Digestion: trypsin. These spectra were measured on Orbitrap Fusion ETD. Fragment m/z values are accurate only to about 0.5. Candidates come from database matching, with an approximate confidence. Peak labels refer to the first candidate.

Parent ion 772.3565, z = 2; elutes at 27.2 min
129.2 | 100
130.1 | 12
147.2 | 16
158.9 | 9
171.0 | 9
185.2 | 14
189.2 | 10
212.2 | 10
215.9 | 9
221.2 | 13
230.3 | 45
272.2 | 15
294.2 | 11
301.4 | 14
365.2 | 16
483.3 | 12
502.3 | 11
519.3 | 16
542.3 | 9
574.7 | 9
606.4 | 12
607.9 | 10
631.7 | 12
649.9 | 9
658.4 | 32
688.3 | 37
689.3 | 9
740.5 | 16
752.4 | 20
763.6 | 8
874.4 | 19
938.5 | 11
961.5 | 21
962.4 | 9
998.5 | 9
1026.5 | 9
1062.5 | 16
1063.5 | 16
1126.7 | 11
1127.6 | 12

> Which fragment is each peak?
129.2 = y1-H2O+, 147.2 = y1+, 189.2 = b2+, 272.2 = b3-H2O+, 294.2 = y2+, 365.2 = y3+, 502.3 = b5-NH3+, 519.3 = b5+, 606.4 = b6+, 752.4 = y7+, 763.6 = precursor-H2O++, 938.5 = y8+, 1126.7 = y10+

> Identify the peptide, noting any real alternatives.
STTKTSWGTNDAM[+15.9949]K
Assignment confidence: 0.99

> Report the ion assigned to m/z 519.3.
You are looking at b5+ at m/z 519.3, which corresponds to the first 5 residues (STTKT), charge 1+.

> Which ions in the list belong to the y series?
y1, y2, y3, y7, y8 and y10.